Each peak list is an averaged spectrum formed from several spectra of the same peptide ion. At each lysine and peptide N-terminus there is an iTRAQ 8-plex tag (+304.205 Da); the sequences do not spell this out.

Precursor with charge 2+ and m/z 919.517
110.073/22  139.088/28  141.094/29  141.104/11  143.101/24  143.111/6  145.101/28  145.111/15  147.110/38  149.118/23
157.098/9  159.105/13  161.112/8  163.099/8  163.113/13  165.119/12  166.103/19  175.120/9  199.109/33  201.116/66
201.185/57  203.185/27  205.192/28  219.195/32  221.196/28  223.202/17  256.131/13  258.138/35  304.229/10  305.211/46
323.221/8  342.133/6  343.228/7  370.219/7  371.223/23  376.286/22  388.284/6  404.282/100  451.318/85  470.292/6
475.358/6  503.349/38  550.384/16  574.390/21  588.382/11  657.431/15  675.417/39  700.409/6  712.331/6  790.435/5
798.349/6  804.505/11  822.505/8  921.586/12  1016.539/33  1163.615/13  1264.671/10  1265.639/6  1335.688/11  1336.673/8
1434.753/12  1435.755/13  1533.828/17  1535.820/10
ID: VVATFPEDSHK - 0.99
Modified residues: only the fixed ones; Molecular formula: C69[13C]14H132N20[15N]2O24; Backbone bonds with an ion: 8 of 10; Protein: Molybdate-binding protein ModA (modA, P37329); Position in protein: 206-216; Order not shown by the fragments: T4-F5, P6-E7
Peak annotations:
110.073/22(imm. H)  139.088/28(unassigned)  141.094/29(unassigned)  141.104/11(unassigned)  143.101/24(unassigned)  143.111/6(unassigned)  145.101/28(unassigned)  145.111/15(unassigned)  147.110/38(unassigned)  149.118/23(unassigned)
157.098/9(unassigned)  159.105/13(unassigned)  161.112/8(unassigned)  163.099/8(unassigned)  163.113/13(unassigned)  165.119/12(unassigned)  166.103/19(unassigned)  175.120/9(unassigned)  199.109/33(unassigned)  201.116/66(unassigned)
201.185/57(unassigned)  203.185/27(unassigned)  205.192/28(unassigned)  219.195/32(unassigned)  221.196/28(unassigned)  223.202/17(unassigned)  256.131/13(unassigned)  258.138/35(unassigned)  304.229/10(unassigned)  305.211/46(whole tag)
323.221/8(unassigned)  342.133/6(PED internal)  343.228/7(unassigned)  370.219/7(unassigned)  371.223/23(unassigned)  376.286/22(a1+)  388.284/6(unassigned)  404.282/100(b1+)  451.318/85(y1+)  470.292/6(unassigned)
475.358/6(a2+)  503.349/38(b2+)  550.384/16(unassigned)  574.390/21(b3+)  588.382/11(y2+)  657.431/15(b4-H2O+)  675.417/39(unassigned)  700.409/6(unassigned)  712.331/6(unassigned)  790.435/5(y4+)
798.349/6(unassigned)  804.505/11(b5-H2O+)  822.505/8(b5+)  921.586/12(unassigned)  1016.539/33(y6+)  1163.615/13(b8+)  1264.671/10(y8+)  1265.639/6(unassigned)  1335.688/11(y9+)  1336.673/8(y9+ isotope)
1434.753/12(y10+)  1435.755/13(y10+ isotope)  1533.828/17(unassigned)  1535.820/10(unassigned)

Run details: Material from Escherichia coli was analysed. Fragmentation used: HCD.